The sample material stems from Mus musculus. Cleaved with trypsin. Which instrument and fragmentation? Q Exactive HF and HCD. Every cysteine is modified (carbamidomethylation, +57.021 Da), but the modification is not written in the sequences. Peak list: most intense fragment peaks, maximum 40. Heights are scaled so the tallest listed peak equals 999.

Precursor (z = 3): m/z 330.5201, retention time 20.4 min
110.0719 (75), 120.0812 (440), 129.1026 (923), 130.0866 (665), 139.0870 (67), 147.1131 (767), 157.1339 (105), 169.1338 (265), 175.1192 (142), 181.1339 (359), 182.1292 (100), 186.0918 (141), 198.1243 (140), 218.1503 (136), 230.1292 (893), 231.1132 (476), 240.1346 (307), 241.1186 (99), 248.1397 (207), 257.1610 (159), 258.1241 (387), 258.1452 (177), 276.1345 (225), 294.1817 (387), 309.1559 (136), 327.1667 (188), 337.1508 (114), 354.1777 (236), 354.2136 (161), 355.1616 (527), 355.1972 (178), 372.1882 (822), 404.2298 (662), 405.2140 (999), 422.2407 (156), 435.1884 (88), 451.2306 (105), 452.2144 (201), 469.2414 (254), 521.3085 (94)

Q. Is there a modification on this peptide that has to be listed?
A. None.

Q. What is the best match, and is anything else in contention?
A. KENPVQFK, probability 0.99

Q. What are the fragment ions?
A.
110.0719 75 ?
120.0812 440 immonium F
129.1026 923 y1-H2O
130.0866 665 y1-NH3
139.0870 67 ?
147.1131 767 y1
157.1339 105 ?
169.1338 265 ?
175.1192 142 ?
181.1339 359 ?
182.1292 100 ?
186.0918 141 ?
198.1243 140 ?
218.1503 136 ?
230.1292 893 ?
231.1132 476 ?
240.1346 307 b2-H2O
241.1186 99 b2-NH3
248.1397 207 internal-QF-CO
257.1610 159 ?
258.1241 387 ?
258.1452 177 b2
276.1345 225 internal-QF
294.1817 387 y2
309.1559 136 ?
327.1667 188 ?
337.1508 114 ?
354.1777 236 b3-H2O
354.2136 161 ?
355.1616 527 b3-NH3
355.1972 178 ?
372.1882 822 b3
404.2298 662 y3-H2O
405.2140 999 y3-NH3
422.2407 156 y3
435.1884 88 ?
451.2306 105 b4-H2O
452.2144 201 b4-NH3
469.2414 254 b4
521.3085 94 y4

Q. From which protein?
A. Ezrin (Ezr, P26040), residues 72 to 79.